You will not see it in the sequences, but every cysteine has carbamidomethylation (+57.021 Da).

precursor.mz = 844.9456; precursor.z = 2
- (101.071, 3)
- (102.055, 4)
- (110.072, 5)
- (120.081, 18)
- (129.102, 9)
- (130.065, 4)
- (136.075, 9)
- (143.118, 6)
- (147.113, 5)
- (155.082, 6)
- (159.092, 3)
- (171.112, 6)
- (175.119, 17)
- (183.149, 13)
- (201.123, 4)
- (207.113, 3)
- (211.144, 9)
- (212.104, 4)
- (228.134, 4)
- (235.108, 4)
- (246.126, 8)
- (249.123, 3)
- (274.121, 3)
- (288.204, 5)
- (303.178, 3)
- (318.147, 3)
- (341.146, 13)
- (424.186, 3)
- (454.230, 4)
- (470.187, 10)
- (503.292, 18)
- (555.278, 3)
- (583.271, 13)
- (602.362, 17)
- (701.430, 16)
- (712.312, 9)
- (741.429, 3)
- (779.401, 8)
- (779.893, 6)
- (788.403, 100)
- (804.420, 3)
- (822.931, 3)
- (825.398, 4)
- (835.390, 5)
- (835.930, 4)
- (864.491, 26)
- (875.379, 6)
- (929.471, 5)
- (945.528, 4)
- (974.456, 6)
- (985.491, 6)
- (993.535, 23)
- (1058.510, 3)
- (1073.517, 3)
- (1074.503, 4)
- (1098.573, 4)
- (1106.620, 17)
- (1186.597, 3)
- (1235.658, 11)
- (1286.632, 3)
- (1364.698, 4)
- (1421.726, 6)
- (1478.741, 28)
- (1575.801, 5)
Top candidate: IPGGEELEYVVSLQR (near certain, 99%)
Molecular formula: C75H121N19O25; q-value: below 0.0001; Source protein: peptidylprolyl isomerase (AXG93_339s1000, A0A176WBT0); Residues: 269-283; Organism: Marchantia polymorpha; Observed mass: 1687.877 Da; Residues the ladder does not order: S12-L13
Identified fragments: imm Q 101.071; imm E 102.055; imm Y 136.075; internal PG 155.082; y1 175.119; a2 183.149; internal SL 201.123; b2 211.144; internal PGG 212.104; y2 303.178; internal PGGE 341.146; b5 454.230; internal PGGEE 470.187; y4 503.292; a6 555.278; b6 583.271; y5 602.362; y6 701.430; y14-H2O++ 779.401; y14-NH3++ 779.893; y14++ 788.403; b8 825.398; y7 864.491; y8 993.535; y9 1106.620; b11 1186.597; y10 1235.658; y11 1364.698; y12 1421.726; y13 1478.741; y14 1575.801

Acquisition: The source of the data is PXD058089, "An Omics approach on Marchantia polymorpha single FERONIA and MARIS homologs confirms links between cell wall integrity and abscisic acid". The sample was sourced from Marchantia polymorpha. Sample conditions: run type: fraction series; material: thallus with rhizoids; pooled conditions: Tak-1, Tak-2, Mpfer-1, Mpmri-1; extract: strong cation exchange fractionation; fraction: SCX fraction 8. The proteins had been digested by trypsin. The spectra come from Q Exactive Plus, and fragmentation was by HCD.